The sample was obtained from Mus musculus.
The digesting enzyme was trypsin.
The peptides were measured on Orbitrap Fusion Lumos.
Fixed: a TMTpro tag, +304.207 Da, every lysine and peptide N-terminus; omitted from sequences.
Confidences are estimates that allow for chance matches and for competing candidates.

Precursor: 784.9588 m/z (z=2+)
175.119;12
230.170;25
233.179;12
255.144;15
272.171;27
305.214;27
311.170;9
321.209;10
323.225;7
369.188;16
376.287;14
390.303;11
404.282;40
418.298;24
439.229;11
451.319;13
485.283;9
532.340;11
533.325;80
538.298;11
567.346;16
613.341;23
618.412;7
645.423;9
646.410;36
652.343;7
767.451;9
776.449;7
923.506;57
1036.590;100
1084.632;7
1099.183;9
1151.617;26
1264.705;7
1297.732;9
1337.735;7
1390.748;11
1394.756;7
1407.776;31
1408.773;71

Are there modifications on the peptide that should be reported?
Yes. Mods: deamidation on N2.

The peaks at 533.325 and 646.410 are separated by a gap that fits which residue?
The residue matching the gap of 113.085 is leucine or isoleucine (L/I), residue mass 113.084.

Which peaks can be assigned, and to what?
- y1 +R, 175.119
- y2 +P, 272.171
- y4 +VN, 485.283
- y5 +Q, 613.341
- y8 +PVN, 923.506
- y9 +I, 1036.590
- y10 +N[Deamidated], 1151.617
- b1 +L, 418.298
- b2 +N[Deamidated], 533.325
- b3 +I, 646.410
- b7, 1084.632
- b9 +VN, 1297.732
- y2-NH3, 255.144
- y3-NH3, 369.188
- a1, 390.303
- a3, 618.412
- precursor-NH3++, 776.449
- internal-PVN, 311.170
- internal-PVNQ, 439.229
- internal-PVNQV, 538.298
- internal-PVNQVN, 652.343
- intact tag, 305.214

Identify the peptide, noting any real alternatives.
LN[Deamidated]IPVNQVNPR (99%)

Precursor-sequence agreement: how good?
Referenced to the computed m/z of 784.9576, the error is +1.5 ppm.

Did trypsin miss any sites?
None were missed.

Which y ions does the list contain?
y1, y2, y4, y5, y8, y9 and y10.

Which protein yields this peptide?
Sodium/potassium-transporting ATPase subunit alpha-1 (Atp1a1, Q8VDN2), residues 648 to 658.